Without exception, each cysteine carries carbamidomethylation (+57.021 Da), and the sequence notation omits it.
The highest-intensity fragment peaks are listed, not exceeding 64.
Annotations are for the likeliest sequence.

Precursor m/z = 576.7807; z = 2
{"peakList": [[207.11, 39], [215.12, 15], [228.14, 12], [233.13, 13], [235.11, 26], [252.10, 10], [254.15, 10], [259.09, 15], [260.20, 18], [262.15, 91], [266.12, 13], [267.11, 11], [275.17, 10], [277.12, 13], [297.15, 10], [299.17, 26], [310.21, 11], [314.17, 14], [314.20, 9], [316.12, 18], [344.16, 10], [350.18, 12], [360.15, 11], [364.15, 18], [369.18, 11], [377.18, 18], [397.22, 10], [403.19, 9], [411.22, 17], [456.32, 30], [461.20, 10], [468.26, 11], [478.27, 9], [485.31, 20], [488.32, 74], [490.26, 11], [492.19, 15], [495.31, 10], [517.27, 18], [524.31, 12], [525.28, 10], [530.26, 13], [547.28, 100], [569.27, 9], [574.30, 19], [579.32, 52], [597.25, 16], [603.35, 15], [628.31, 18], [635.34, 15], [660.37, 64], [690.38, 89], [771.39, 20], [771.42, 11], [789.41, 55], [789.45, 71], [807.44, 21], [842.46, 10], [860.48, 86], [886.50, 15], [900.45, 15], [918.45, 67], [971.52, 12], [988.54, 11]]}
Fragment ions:
207.11 a2+
235.11 b2+
262.15 y2+
360.15 y3-NH3+
364.15 b3+
377.18 y3+
490.26 y4+
530.26 y5-NH3+
547.28 y5+
660.37 y6+
771.39 y7-H2O+
789.41 y7+
900.45 y8-H2O+
918.45 y8+
Rank 1: SFEELGLDSR (very strong)
Molecular formula: C49H77N13O19
Calculated mass: 1151.5459 Da
Explained intensity: 36%
Bonds covered: 7 of 9
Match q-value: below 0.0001
Observed mass: 1151.547 Da

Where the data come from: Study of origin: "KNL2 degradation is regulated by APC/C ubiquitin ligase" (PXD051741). This one is from Arabidopsis thaliana. Sample conditions: extract: IgG bead affinity purification, in-gel tryptic digest. Digestion was done with trypsin. Mass spectrometer: maXis.